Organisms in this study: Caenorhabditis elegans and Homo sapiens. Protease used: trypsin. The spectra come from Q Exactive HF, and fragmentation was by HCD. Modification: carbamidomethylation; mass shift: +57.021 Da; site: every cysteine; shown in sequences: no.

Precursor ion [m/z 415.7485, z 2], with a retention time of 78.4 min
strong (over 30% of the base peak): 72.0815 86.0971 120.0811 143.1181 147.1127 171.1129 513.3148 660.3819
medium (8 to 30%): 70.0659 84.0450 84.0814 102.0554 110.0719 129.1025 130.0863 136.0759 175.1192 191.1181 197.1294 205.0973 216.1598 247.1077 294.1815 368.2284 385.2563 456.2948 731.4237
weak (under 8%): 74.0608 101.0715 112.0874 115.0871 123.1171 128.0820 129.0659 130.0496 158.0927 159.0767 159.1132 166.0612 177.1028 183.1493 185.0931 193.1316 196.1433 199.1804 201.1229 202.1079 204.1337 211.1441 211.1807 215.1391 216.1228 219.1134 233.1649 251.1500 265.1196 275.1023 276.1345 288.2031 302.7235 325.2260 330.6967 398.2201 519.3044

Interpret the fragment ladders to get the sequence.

The 2+ precursor at m/z 415.7485 corresponds to a neutral mass of 829.482 Da.

y ions in order from the C-terminus, measured from water plus a proton (19.018):
y1 175.1192: +156.1014 = R
y2 288.2031: +113.0839 = L/I
y3 385.2563: +97.0532 = P
y4 456.2948: +71.0385 = A
y5 513.3148: +57.0200 = G
y6 660.3819: +147.0671 = F
y7 731.4237: +71.0418 = A
Whole peptide (MH+) minus the last y ion: 99.07 = V

Record: peptide VAFGAPLR, matched; mass 829.481 Da, calculated. The masses do not tell L from I, so that choice is not read from the ladders.

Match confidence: 99%
Matched peaks:
120.0811  imm F
72.0815  imm V
143.1181  a2
513.3148  y5
660.3819  y6
86.0971  imm L/I
171.1129  b2
175.1192  y1
385.2563  y3
731.4237  y7
70.0659  imm P
205.0973  internal FG
368.2284  y3-NH3
191.1181  internal AF-CO
456.2948  y4
211.1441  internal PL
276.1345  internal AFG
288.2031  y2
183.1493  internal PL-CO
219.1134  internal AF
158.0927  y1-NH3
177.1028  internal FG-CO
101.0715  internal GA-CO
129.0659  internal GA
112.0874  imm R-NH3
330.6967  y6^2